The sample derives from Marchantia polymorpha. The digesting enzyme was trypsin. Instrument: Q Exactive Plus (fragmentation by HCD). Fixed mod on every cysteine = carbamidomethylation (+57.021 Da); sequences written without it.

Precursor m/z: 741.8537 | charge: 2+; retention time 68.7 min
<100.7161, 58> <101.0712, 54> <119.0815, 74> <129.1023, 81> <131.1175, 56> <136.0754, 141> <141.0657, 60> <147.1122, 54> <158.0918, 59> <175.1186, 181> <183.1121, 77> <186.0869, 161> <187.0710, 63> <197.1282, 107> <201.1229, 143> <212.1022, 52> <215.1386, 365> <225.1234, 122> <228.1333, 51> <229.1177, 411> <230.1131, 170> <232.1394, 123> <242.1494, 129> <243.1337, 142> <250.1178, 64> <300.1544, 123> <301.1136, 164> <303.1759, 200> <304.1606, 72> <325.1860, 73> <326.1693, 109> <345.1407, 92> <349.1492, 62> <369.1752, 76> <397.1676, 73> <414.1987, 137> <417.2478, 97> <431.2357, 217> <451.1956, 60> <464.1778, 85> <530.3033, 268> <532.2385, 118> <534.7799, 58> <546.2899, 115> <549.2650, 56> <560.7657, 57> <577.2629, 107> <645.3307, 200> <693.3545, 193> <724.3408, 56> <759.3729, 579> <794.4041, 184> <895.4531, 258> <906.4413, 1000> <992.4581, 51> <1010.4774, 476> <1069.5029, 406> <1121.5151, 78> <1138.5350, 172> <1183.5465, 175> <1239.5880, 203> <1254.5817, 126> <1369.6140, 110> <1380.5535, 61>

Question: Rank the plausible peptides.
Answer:
1. IDANYFNDVQAGR	0.99

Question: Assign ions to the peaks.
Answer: 101.0712 -> imm Q; 136.0754 -> imm Y; 158.0918 -> y1-NH3; 175.1186 -> y1; 186.0869 -> internal AN; 187.0710 -> internal DA; 201.1229 -> a2; 228.1333 -> internal VQ; 229.1177 -> b2; 232.1394 -> y2; 300.1544 -> b3; 301.1136 -> internal DAN; 303.1759 -> y3; 349.1492 -> internal ANY; 397.1676 -> b4-NH3; 414.1987 -> b4; 431.2357 -> y4; 464.1778 -> internal DANY; 530.3033 -> y5; 549.2650 -> a5; 577.2629 -> b5; 645.3307 -> y6; 759.3729 -> y7; 906.4413 -> y8; 1069.5029 -> y9; 1183.5465 -> y10; 1254.5817 -> y11; 1369.6140 -> y12

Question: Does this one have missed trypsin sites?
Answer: Count: 0.

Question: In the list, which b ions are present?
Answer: b2, b3, b4 and b5.